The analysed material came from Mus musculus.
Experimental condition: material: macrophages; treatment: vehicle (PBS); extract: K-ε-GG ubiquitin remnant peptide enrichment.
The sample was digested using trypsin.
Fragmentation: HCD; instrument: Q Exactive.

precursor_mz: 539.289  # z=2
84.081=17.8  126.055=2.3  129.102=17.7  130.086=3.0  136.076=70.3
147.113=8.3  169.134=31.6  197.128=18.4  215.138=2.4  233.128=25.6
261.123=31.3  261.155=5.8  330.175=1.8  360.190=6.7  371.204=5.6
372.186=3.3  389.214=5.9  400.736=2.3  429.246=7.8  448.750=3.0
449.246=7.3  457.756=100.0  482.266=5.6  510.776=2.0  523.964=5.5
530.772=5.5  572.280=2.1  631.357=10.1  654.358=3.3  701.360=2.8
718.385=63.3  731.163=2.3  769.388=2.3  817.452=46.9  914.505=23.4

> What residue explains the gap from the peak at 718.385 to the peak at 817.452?
With a residue mass of 99.068, valine (V) matches the gap of 99.067.

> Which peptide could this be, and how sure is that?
{"YPVSK[GG]QNK": "confident"}

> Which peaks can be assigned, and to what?
y1 at 147.113, y2 at 261.155, y3 at 389.214, y4 at 631.357, y5 at 718.385, y6 at 817.452, y7 at 914.505, y7++ at 457.756, b2 at 261.123, b3 at 360.190, y1-H2O at 129.102, y1-NH3 at 130.086, y3-H2O at 371.204, y3-NH3 at 372.186, y5-NH3 at 701.360, y7-H2O++ at 448.750, y7-NH3++ at 449.246, a2 at 233.128, precursor-NH3++ at 530.772, internal-PV-CO at 169.134, internal-PV at 197.128, internal-SK[GG] at 330.175, internal-VSK[GG] at 429.246, internal-SK[GG]QN at 572.280, internal-PVSK[GG]Q at 654.358, Imm-K-NH3 at 84.081, Imm-Y at 136.076